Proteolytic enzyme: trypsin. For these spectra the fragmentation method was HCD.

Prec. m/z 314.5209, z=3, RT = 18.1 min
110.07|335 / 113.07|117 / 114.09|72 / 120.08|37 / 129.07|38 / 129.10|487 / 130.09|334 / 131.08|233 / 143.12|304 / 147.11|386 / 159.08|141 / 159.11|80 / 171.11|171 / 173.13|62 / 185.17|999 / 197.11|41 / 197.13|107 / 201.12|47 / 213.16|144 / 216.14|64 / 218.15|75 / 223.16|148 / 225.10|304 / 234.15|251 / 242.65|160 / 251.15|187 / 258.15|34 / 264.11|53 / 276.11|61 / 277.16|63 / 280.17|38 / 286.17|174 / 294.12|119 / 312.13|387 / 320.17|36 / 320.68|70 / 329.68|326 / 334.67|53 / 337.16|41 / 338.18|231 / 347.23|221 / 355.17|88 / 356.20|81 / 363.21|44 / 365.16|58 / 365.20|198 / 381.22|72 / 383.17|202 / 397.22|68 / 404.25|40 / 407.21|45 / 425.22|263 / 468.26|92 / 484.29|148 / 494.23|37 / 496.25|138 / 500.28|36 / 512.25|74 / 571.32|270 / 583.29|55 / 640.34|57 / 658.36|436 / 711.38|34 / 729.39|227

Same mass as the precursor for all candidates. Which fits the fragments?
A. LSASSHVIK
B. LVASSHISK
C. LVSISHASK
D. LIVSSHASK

Choose B, LVASSHISK. The b and y ion matches total 3 for A, 12 for B, 5 for C and 2 for D.

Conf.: 0.99
Fragment ions: immonium H 110.07, y1-H2O 129.10, y1-NH3 130.09, int AS-CO 131.08, int VA-CO 143.12, y1 147.11, int AS 159.08, int VA 171.11, int IS-CO 173.13, a2 185.17, int SH-CO 197.11, int IS 201.12, b2 213.16, y2-H2O 216.14, int HI-CO 223.16, int SH 225.10, y2 234.15, y4 2+ 242.65, int HI 251.15, int VAS 258.15, y5-H2O 2+ 277.16, y5 2+ 286.17, int SSH-H2O 294.12, int SSH 312.13, int SHI-H2O 320.17, y6-H2O 2+ 320.68, y6 2+ 329.68, int SHI 338.18, y3 347.23, y7-H2O 2+ 356.20, y7 2+ 365.20, int ASSH 383.17, int SSHI 425.22, y4 484.29, y5 571.32, y6-H2O 640.34, y6 658.36, y7-H2O 711.38, y7 729.39